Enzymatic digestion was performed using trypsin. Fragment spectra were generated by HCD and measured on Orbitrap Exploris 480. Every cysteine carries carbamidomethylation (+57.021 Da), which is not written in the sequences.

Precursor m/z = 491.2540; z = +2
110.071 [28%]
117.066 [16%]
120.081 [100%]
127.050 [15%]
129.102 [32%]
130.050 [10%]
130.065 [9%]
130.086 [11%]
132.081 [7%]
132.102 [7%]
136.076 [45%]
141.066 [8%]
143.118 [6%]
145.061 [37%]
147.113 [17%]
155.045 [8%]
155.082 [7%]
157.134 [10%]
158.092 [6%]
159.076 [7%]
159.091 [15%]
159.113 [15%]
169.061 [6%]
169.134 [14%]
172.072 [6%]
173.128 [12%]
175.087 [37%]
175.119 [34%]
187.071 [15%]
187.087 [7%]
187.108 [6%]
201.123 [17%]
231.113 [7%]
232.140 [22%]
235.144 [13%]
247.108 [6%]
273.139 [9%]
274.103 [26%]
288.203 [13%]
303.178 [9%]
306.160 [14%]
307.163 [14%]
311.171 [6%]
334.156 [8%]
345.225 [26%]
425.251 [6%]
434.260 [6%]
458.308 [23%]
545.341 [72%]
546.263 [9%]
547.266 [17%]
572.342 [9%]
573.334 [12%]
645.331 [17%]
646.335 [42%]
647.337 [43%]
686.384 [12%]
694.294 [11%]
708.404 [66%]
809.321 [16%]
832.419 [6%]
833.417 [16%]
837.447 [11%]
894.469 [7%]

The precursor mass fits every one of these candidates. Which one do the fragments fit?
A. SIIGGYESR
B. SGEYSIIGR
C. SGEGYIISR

SGEYSIIGR, option B.

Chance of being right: 99%
Peak assignments: 175.119 y1 | 232.140 y2 | 345.225 y3 | 458.308 y4 | 545.341 y5 | 708.404 y6 | 837.447 y7 | 894.469 y8 | 145.061 b2 | 274.103 b3 | 158.092 y1-NH3 | 127.050 b2-H2O | 117.066 a2 | 136.076 imm. Y